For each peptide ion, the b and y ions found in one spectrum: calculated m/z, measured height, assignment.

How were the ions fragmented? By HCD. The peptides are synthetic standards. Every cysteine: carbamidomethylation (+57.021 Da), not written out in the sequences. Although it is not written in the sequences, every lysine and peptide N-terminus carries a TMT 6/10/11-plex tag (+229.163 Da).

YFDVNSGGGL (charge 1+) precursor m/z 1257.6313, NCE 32
390.198 | 1 (y5)
393.234 | 27 (b1)
504.241 | 1 (y6)
540.302 | 15 (b2)
655.329 | 100 (b3)
754.397 | 28 (b4)
868.440 | 27 (b5)
955.472 | 13 (b6)
1012.494 | 7 (b7)
1069.515 | 7 (b8)
1126.537 | 6 (b9)

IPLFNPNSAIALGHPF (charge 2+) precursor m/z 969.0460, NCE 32
263.139 | 41 (y2)
343.254 | 100 (b1)
400.198 | 13 (y3)
457.219 | 12 (y4)
553.391 | 9 (b3)
570.303 | 9 (y5)
641.341 | 7 (y6)
700.460 | 13 (b4)
754.425 | 3 (y7)
797.922 | 7 (y15 2+)
814.502 | 33 (b5)
825.462 | 3 (y8)
837.980 | 35 (b14 2+)
886.506 | 4 (b15 2+)
912.494 | 3 (y9)
1112.630 | 3 (b8)
1123.589 | 12 (y11)
1183.667 | 16 (b9)
1237.632 | 3 (y12)
1296.751 | 13 (b10)
1367.788 | 14 (b11)
1384.701 | 4 (y13)
1480.873 | 10 (b12)
1537.894 | 32 (b13)
1594.838 | 25 (y15)
1674.953 | 1 (b14)

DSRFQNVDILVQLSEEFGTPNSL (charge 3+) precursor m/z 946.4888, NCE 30
219.134 | 5 (y2)
333.177 | 3 (y3)
345.197 | 16 (b1)
430.230 | 100 (y4)
432.229 | 5 (b2)
531.277 | 8 (y5)
538.788 | 6 (b7 2+)
588.299 | 4 (y6)
596.301 | 46 (b8 2+)
652.843 | 38 (b9 2+)
709.385 | 68 (b10 2+)
758.920 | 65 (b11 2+)
822.949 | 75 (b12 2+)
879.491 | 34 (b13 2+)
923.007 | 13 (b14 2+)
987.528 | 23 (b15 2+)
1125.584 | 30 (b17 2+)
1154.095 | 31 (b18 2+)
1191.596 | 17 (b8)
1204.618 | 57 (b19 2+)
1516.832 | 7 (b11)

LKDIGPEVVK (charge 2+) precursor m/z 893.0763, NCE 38
343.254 | 13 (b1)
376.276 | 78 (y1)
475.344 | 32 (y2)
574.413 | 17 (y3)
606.374 | 24 (b7 2+)
655.908 | 12 (b8 2+)
700.512 | 20 (b2)
705.442 | 6 (b9 2+)
721.953 | 14 (y9 2+)
800.508 | 17 (y5)
815.539 | 100 (b3)
857.529 | 40 (y6)
928.623 | 24 (b4)
970.613 | 30 (y7)
985.645 | 18 (b5)
1085.640 | 12 (y8)
1211.740 | 20 (b7)
1310.808 | 20 (b8)
1409.877 | 11 (b9)

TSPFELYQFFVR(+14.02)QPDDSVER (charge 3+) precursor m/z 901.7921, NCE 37
175.119 | 72 (y1)
304.162 | 6 (y2)
331.218 | 35 (b1)
418.250 | 39 (b2)
490.262 | 100 (y4)
605.289 | 55 (y5)
607.810 | 4 (y10 2+)
662.371 | 14 (b4)
681.344 | 4 (y11 2+)
720.316 | 4 (y6)
754.878 | 5 (y12 2+)
791.414 | 56 (b5)
817.369 | 31 (y7)
879.974 | 9 (b12 2+)
900.439 | 7 (y14 2+)
904.498 | 49 (b6)
944.004 | 6 (b13 2+)
945.427 | 16 (y8)
956.981 | 12 (y15 2+)
1050.044 | 22 (b15 2+)
1067.561 | 16 (b7)
1107.557 | 32 (b16 2+)
1143.563 | 20 (y18 2+)
1151.073 | 8 (b17 2+)
1187.079 | 16 (y19 2+)
1195.620 | 16 (b8)
1265.129 | 10 (b19 2+)
1342.688 | 6 (b9)

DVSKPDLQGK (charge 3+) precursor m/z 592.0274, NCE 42
345.197 | 56 (b1)
376.276 | 33 (y1)
433.297 | 41 (y2)
444.266 | 24 (b2)
444.781 | 23 (b4 2+)
531.298 | 15 (b3)
550.821 | 100 (b6 2+)
561.356 | 23 (y3)
607.363 | 6 (b7 2+)
622.392 | 3 (y7 2+)
665.908 | 7 (y8 2+)
671.393 | 8 (b8 2+)
674.440 | 50 (y4)
699.903 | 2 (b9 2+)
715.443 | 15 (y9 2+)
789.467 | 4 (y5)
886.520 | 44 (y6)
888.555 | 5 (b4)
1100.635 | 4 (b6)

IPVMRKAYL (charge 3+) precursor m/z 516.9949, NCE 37
132.102 | 5 (y1)
295.165 | 8 (y2)
343.254 | 85 (b1)
413.762 | 8 (b5 2+)
505.805 | 3 (y6 2+)
539.375 | 29 (b3)
555.339 | 1 (y7 2+)
603.865 | 100 (y8 2+)
670.416 | 5 (b4)
723.460 | 9 (y4)
826.517 | 3 (b5)
1206.723 | 4 (y8)

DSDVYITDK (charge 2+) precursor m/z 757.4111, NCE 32
345.197 | 41 (b1)
376.276 | 100 (y1)
432.229 | 8 (b2)
491.303 | 16 (y2)
547.256 | 87 (b3)
592.350 | 35 (y3)
646.325 | 35 (b4)
705.434 | 19 (y4)
809.388 | 46 (b5)
868.498 | 28 (y5)
922.472 | 30 (b6)
967.566 | 36 (y6)
1023.520 | 10 (b7)
1082.593 | 6 (y7)
1138.547 | 55 (b8)
1169.625 | 25 (y8)